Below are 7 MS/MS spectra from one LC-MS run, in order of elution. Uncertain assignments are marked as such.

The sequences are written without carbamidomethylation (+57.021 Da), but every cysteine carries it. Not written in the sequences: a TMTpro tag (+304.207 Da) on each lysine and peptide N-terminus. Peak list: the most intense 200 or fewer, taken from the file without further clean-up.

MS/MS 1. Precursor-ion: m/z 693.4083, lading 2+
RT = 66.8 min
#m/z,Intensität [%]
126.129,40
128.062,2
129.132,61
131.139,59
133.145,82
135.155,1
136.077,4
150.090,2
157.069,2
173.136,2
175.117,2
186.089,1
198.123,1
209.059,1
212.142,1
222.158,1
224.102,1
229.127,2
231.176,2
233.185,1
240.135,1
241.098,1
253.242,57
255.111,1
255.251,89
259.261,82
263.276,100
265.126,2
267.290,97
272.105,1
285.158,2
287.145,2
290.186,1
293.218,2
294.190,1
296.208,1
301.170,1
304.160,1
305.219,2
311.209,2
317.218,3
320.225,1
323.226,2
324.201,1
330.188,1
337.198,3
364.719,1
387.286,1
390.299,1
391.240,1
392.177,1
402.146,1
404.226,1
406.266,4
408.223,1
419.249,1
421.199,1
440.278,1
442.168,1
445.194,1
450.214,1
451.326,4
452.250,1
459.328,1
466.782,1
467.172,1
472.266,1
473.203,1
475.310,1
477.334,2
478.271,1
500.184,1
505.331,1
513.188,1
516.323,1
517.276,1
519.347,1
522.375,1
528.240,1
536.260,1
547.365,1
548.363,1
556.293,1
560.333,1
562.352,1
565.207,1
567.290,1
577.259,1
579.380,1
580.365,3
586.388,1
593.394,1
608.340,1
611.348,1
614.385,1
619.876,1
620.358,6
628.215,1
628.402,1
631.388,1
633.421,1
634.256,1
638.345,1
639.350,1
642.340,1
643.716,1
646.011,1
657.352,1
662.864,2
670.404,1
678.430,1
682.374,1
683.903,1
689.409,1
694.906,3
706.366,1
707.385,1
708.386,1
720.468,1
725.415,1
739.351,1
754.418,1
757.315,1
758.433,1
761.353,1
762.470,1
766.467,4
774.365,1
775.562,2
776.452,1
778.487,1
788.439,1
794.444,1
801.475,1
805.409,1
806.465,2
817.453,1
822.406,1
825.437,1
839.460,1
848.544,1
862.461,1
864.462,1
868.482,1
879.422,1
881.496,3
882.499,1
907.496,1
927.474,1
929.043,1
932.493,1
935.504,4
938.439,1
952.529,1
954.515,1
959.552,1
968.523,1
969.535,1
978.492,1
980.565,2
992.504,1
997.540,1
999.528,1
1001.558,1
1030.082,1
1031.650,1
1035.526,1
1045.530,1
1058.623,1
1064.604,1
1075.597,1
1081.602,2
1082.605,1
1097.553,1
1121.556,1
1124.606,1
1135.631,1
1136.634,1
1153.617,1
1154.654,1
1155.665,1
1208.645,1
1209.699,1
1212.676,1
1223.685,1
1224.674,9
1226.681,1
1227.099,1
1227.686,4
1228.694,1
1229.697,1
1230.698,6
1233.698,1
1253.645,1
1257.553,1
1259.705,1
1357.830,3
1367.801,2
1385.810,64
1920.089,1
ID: TVDSVEK
Reliability: 0.80
Close rivals: other, 0.20
Annotation:
- reporter ion, 126.129
- reporter ion, 129.132
- reporter ion, 131.139
- reporter ion, 133.145
- reporter ion, 135.155
- b1, 406.266
- y1, 451.326
- a2, 477.334
- b2, 505.331
- y2-H2O, 562.352
- y2, 580.365
- b3, 620.358
- b4, 707.385
- b4 13C, 708.386
- y4, 766.467
- b5-H2O, 788.439
- b5, 806.465
- y5-NH3, 864.462
- y5, 881.496
- y5 13C, 882.499
- b6, 935.504
- y6, 980.565

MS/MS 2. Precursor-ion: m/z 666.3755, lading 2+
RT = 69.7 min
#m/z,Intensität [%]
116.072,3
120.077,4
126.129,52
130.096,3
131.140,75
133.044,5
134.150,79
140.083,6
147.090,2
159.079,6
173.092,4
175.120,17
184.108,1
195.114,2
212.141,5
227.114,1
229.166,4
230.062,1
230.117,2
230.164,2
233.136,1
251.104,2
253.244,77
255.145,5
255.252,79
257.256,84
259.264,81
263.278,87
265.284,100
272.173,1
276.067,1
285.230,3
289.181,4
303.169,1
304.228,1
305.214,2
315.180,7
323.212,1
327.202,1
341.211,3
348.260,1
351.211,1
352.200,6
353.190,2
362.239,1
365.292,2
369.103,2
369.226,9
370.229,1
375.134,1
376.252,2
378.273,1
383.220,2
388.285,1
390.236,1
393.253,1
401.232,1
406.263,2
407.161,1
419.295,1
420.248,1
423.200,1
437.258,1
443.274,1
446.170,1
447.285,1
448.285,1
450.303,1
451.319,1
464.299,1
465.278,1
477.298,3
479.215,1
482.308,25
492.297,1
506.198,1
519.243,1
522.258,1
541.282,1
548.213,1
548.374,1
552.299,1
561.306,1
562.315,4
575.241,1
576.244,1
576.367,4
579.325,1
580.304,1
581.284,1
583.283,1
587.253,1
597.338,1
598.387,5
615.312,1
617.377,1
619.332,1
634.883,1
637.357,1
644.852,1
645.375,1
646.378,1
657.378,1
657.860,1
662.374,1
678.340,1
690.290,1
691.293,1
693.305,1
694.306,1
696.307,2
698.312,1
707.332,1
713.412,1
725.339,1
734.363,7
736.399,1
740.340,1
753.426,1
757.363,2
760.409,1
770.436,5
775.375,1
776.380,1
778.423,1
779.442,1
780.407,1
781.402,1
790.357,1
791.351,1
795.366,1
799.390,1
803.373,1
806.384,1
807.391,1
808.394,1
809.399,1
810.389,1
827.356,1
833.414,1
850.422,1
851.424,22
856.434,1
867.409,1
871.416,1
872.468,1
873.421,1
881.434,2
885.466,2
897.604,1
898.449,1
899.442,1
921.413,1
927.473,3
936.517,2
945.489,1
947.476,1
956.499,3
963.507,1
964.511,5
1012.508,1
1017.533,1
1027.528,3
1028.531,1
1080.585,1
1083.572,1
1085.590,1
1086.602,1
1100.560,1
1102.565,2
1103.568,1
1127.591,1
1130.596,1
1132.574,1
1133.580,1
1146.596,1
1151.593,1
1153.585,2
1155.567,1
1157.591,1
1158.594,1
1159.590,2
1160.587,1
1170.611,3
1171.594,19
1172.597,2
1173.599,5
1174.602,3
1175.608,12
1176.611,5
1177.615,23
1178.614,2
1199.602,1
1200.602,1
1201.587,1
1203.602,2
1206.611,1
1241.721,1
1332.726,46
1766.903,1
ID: no confident match

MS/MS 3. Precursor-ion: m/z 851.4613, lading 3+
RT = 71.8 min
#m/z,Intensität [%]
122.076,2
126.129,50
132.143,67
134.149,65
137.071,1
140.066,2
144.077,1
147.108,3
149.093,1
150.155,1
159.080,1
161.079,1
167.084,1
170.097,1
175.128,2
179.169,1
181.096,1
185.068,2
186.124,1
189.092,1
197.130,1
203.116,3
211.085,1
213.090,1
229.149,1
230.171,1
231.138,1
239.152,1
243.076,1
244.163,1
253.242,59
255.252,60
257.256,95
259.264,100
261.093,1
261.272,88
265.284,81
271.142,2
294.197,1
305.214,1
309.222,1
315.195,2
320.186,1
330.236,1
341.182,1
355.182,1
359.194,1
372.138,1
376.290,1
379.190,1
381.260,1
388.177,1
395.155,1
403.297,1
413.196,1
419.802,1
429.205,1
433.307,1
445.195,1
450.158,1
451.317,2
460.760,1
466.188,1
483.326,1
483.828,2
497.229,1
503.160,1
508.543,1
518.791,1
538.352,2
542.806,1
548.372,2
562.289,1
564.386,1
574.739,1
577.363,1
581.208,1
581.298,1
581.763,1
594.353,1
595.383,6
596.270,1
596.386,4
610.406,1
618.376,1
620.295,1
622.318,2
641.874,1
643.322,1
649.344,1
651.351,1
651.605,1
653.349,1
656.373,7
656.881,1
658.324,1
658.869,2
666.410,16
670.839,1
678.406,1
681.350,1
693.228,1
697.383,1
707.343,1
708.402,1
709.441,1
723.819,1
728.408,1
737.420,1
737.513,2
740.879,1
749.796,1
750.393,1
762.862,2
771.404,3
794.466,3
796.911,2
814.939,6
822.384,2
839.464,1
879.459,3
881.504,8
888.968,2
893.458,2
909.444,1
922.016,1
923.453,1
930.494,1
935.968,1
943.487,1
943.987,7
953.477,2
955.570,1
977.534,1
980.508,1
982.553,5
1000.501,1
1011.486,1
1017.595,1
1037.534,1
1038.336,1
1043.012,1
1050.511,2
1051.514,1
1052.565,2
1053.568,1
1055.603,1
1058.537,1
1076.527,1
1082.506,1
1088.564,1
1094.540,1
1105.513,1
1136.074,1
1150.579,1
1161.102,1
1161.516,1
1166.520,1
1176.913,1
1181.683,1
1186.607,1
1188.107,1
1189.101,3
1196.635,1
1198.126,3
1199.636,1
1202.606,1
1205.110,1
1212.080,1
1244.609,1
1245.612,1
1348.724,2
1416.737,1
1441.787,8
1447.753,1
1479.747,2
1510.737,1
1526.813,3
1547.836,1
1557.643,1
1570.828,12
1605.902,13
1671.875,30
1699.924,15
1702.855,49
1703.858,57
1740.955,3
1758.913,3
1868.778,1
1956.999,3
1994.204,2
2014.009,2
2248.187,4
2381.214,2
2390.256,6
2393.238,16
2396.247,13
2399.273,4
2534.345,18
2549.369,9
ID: KVESEEMETSQAGSK
Reliability: 0.90
Close rivals: -
Chemical formula: C89[13C]21H185N21[15N]6O38S; Termini: one end was not made by the enzyme; Residues whose order the peaks leave open: V2-E3, S4-E5, E6-M7
Annotation:
- reporter ion, 126.129
- reporter ion, 132.143
- reporter ion, 134.149
- cleaved tag, 305.214
- y1-H2O, 433.307
- y1, 451.317
- b3++, 483.326
- y2, 538.352
- y3-H2O, 577.363
- y3, 595.383
- y3 13C, 596.386
- y4, 666.410
- b1, 737.513
- y5, 794.466
- y6, 881.504
- b11++, 943.987
- y7, 982.553
- b14-NH3++, 1043.012
- b5, 1181.683
- b7, 1441.787
- b8, 1570.828
- b9, 1671.875
- b10, 1758.913

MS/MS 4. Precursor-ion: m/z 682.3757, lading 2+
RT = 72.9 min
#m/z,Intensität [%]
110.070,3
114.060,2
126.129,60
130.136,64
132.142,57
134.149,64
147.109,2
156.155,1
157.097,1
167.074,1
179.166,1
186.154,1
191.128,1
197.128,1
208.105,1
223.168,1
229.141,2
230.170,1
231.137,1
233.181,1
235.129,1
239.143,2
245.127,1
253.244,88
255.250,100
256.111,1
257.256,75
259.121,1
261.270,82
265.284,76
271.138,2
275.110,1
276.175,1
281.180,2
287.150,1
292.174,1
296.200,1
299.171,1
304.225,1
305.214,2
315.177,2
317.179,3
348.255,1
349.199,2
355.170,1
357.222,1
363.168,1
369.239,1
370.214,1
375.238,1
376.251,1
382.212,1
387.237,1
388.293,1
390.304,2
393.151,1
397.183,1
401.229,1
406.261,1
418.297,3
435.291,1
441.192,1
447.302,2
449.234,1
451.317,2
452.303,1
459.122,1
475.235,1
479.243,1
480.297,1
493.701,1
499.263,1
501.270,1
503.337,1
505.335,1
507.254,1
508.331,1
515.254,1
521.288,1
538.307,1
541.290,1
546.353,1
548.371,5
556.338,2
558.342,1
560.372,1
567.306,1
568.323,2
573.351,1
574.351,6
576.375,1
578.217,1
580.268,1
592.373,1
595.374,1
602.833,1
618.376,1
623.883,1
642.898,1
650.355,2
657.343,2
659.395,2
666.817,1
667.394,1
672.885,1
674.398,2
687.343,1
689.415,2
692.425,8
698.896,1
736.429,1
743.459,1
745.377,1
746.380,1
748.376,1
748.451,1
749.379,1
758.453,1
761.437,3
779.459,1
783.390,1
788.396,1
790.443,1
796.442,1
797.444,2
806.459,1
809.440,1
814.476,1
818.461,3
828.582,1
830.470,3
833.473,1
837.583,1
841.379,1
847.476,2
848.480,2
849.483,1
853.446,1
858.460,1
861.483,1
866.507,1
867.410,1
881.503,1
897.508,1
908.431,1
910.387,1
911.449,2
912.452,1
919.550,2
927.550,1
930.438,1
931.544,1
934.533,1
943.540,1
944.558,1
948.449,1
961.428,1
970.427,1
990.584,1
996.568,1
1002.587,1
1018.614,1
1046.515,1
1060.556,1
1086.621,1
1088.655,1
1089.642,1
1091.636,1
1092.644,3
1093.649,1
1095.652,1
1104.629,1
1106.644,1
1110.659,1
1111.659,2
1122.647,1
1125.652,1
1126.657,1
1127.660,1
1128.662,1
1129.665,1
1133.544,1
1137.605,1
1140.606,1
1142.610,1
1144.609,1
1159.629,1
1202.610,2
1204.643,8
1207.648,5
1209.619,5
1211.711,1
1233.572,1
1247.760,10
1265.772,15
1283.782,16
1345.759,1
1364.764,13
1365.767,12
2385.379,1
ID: no peptide assigned

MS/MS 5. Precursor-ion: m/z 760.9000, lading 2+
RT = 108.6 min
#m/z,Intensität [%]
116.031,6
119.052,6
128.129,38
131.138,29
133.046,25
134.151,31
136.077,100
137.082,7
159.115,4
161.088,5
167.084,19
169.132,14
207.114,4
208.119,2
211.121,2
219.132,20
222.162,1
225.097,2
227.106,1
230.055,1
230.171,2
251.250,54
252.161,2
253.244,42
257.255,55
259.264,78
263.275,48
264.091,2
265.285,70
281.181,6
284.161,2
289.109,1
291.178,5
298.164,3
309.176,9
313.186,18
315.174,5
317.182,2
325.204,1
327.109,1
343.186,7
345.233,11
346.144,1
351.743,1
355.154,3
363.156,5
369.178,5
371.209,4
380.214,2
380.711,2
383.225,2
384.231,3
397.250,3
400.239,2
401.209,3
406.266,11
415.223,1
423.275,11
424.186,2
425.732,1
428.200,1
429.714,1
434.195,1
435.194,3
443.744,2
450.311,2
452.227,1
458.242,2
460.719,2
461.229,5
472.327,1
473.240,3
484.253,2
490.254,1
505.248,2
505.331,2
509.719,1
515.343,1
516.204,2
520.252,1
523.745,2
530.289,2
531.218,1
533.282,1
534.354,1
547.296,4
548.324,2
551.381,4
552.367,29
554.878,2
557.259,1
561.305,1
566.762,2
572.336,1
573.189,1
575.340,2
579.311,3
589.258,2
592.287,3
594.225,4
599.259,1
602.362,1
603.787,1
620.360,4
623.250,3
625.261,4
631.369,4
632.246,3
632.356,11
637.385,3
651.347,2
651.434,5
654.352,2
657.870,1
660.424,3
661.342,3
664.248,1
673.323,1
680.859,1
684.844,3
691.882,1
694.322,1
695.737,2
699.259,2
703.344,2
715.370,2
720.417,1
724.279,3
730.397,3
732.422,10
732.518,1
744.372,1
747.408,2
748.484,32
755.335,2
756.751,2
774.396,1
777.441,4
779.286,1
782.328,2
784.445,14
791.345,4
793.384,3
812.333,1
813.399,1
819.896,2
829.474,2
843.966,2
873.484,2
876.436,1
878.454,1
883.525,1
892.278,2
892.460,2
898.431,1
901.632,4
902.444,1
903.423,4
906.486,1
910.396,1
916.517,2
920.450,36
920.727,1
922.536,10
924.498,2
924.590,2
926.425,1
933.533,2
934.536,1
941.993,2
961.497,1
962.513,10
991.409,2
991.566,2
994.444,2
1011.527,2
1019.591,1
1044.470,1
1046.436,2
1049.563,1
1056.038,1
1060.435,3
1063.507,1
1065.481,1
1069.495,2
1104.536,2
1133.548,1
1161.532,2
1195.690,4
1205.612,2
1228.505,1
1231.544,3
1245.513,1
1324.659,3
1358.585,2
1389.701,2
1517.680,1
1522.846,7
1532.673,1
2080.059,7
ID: TPEQCPSVVSL
Reliability: 0.35
Close rivals: other, 0.65
Annotation:
- reporter ion, 128.129
- reporter ion, 131.138
- reporter ion, 134.151
- y2, 219.132
- b1, 406.266
- b3, 632.356
- a5, 892.460
- b5-H2O, 902.444
- b5-NH3, 903.423
- b5, 920.450
- b7, 1104.536
- b10, 1389.701

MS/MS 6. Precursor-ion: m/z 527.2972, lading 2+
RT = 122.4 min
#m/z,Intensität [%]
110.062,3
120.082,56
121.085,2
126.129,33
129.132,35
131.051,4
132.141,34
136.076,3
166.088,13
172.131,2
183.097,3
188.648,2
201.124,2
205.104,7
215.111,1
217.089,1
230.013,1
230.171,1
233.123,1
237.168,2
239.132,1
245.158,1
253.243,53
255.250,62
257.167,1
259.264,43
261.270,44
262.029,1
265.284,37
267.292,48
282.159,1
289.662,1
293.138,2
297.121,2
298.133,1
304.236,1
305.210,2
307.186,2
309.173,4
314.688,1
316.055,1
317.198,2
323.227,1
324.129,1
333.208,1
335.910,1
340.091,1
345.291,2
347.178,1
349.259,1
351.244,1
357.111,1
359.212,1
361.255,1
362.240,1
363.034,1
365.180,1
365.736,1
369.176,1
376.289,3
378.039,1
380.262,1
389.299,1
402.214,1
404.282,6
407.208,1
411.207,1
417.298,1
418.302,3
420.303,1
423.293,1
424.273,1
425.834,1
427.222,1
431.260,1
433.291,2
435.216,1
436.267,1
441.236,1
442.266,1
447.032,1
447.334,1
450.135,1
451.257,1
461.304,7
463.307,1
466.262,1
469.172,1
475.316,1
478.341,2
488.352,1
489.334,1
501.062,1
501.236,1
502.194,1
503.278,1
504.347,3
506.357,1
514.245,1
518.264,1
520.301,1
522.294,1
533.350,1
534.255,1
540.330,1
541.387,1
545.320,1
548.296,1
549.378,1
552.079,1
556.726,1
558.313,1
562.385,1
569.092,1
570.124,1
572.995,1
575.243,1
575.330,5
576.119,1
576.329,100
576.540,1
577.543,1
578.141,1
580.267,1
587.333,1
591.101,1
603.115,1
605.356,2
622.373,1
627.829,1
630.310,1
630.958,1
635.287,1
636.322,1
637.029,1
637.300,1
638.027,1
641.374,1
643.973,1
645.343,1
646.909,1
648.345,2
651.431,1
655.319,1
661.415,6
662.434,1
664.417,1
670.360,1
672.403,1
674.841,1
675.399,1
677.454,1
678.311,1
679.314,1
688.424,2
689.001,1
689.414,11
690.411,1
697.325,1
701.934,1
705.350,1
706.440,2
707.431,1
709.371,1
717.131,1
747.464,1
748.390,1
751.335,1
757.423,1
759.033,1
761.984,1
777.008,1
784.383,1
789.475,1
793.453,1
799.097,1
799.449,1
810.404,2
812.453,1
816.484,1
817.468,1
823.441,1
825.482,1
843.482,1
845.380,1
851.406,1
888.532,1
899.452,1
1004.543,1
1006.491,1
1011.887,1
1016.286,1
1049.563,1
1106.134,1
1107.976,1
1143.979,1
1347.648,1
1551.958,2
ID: VGDLQAF
Reliability: 0.95
Close rivals: -
Chemical formula: C42[13C]7H77N9[15N]2O14; Termini: one end was not made by the enzyme; Residues whose order the peaks leave open: none
Annotation:
- F immonium, 120.082
- F immonium 13C, 121.085
- reporter ion, 126.129
- reporter ion, 129.132
- reporter ion, 132.141
- y1, 166.088
- y3, 365.180
- a1, 376.289
- b1, 404.282
- b2, 461.304
- b3-H2O, 558.313
- b3, 576.329
- a4, 661.415
- b4, 689.414
- b4 13C, 690.411
- a5, 789.475
- b5, 817.468

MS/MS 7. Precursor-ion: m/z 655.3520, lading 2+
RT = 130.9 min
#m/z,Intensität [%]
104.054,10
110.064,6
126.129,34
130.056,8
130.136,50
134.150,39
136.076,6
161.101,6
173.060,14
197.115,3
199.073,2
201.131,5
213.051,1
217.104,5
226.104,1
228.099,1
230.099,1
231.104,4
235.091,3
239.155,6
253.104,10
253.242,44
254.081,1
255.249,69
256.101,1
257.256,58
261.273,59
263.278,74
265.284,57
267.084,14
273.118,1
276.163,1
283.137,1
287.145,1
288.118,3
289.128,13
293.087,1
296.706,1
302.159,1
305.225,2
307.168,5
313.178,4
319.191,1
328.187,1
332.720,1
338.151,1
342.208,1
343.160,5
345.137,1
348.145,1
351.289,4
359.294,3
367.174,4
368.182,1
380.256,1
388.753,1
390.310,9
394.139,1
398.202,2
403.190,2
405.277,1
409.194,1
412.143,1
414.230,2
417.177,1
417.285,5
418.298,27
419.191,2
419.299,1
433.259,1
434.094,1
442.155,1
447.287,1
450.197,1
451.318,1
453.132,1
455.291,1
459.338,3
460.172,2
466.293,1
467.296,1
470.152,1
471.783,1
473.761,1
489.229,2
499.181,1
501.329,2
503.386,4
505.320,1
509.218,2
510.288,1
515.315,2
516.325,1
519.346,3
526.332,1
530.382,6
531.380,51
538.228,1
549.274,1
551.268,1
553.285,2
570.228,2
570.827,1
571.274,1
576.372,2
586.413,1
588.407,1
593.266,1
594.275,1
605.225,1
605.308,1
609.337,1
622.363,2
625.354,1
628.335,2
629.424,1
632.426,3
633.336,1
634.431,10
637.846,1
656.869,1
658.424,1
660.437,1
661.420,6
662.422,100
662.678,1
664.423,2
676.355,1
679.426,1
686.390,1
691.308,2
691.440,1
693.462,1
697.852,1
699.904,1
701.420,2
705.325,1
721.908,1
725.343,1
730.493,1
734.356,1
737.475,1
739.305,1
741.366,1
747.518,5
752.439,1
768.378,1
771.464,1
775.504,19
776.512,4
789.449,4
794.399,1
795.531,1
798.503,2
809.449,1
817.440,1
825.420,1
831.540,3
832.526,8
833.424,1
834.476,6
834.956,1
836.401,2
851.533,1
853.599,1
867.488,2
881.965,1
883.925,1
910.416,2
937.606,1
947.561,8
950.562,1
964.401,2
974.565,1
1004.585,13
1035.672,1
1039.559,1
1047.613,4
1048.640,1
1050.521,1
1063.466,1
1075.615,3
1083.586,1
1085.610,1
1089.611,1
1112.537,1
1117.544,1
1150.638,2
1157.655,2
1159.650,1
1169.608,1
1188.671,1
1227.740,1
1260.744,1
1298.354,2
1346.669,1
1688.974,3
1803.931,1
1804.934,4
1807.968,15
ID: IIMIGDGATD
Reliability: 0.99
Close rivals: -
Chemical formula: C50[13C]7H97N11[15N]2O19S; Termini: one end was not made by the enzyme; Residues whose order the peaks leave open: T9-D10
Annotation:
- M immonium, 104.054
- reporter ion, 126.129
- reporter ion, 130.136
- reporter ion, 134.150
- y2, 235.091
- y3-H2O, 288.118
- int. IGDG, 343.160
- y4-H2O, 345.137
- a1, 390.310
- int. MIGD, 417.177
- b1, 418.298
- b1 13C, 419.299
- y5-H2O, 460.172
- a2, 503.386
- b2, 531.380
- a3, 634.431
- b3, 662.422
- b4, 775.504
- b4 13C, 776.512
- b5, 832.526
- b6, 947.561
- b7, 1004.585
- a8, 1047.613
- b8, 1075.615

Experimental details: Material from Cricetulus griseus was analysed. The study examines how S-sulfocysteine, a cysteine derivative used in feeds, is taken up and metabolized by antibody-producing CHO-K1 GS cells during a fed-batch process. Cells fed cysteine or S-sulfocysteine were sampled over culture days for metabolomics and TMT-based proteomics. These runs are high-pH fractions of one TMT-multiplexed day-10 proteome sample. Experimental condition: run type: fraction series; strain: CHO-K1 GS; material: cells; extract: tryptic peptides, high pH reversed-phase fraction; fraction: fraction 2. Digestion protease: trypsin. Instrument | timsTOF Pro.